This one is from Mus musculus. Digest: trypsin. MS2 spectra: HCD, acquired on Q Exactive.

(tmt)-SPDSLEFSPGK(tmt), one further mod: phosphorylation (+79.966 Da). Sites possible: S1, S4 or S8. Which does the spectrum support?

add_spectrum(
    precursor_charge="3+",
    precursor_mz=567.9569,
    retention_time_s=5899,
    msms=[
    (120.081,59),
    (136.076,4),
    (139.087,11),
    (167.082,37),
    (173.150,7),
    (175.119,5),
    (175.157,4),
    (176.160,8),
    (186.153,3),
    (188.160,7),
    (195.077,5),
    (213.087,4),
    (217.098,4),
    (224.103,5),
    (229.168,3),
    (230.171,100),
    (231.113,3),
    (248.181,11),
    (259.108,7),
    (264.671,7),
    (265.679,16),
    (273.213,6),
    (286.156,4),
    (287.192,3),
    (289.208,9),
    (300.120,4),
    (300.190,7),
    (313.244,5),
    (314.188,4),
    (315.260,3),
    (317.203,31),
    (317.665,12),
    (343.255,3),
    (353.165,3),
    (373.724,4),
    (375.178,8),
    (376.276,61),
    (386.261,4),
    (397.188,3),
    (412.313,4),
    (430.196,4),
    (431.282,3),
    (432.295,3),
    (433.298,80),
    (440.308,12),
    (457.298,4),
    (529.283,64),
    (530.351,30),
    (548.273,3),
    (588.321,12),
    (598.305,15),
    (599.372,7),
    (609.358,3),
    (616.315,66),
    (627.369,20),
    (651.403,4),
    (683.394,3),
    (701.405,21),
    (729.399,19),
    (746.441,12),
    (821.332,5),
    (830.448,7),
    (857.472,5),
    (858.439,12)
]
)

S8, not S4, is consistent with b4 at 616.315, b5 at 729.399 and b6 at 858.439. Checked against b1 at 317.203, b3 at 529.283 and b4 at 616.315: S8 fits, no fit for S1. Result: site S8, (tmt)-SPDSLEFS(ph)PGK(tmt).

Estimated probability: 99%
Annotated peaks: immonium F at 120.08; int PD at 213.09; cleaved tag at 230.17; y3^2+ at 265.68; a1 at 289.21; int PDS at 300.12; y4-H3PO4^2+ at 300.19; b1 at 317.20; y5-H3PO4^2+ at 373.72; y1 at 376.28; a2 at 386.26; y2 at 433.30; b3 at 529.28; y3 at 530.35; a4 at 588.32; b4-H2O at 598.31; y4-H3PO4 at 599.37; b4 at 616.32; a5 at 701.41; b5 at 729.40; y5-H3PO4 at 746.44; a6 at 830.45; b6 at 858.44